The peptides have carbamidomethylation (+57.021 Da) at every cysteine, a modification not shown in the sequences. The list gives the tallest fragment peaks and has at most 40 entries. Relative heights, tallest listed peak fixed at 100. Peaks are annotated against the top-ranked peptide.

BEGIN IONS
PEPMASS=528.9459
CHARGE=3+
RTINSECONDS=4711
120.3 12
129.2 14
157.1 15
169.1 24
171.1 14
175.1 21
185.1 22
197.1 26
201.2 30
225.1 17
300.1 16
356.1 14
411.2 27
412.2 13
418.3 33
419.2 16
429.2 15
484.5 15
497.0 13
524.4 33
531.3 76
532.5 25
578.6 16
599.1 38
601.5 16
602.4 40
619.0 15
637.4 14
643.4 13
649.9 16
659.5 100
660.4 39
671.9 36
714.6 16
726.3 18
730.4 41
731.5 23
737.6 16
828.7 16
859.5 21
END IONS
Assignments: {"175.1": "y1", "418.3": "y3", "531.3": "y4", "602.4": "y5", "659.5": "y6", "730.4": "y7", "859.5": "y8", "671.9": "y13++", "429.2": "b4", "726.3": "b7", "157.1": "y1-H2O", "225.1": "b2-H2O", "411.2": "b4-H2O", "637.4": "b6-H2O", "532.5": "y4 isotope", "660.4": "y6 isotope", "731.5": "y7 isotope"}
Leading candidate: ELEGLLAEAGALNER
Estimated confidence: 99%
Modifications: none
Elemental formula: C67H113N19O25
Mass error: +0.2 ppm
Observed mass: 1583.816 Da

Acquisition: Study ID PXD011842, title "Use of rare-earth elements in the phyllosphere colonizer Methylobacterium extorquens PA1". Source organism: Methylorubrum extorquens PA1. The study examines how rare-earth elements such as La3+ regulate methanol dehydrogenases and other proteins in the phyllosphere bacterium Methylobacterium extorquens PA1. Proteomes of bacteria recovered from Arabidopsis thaliana leaves (in planta) were compared with those of bacteria grown on plates, and La3+-regulated proteins were identified in defined media. Conditions of this sample: strain: PA1; material: bacterial cells. Enzyme used for proteolysis: trypsin. Acquisition: HCD on Orbitrap Fusion. Fragments were measured at unit resolution, so match them within 0.5 m/z.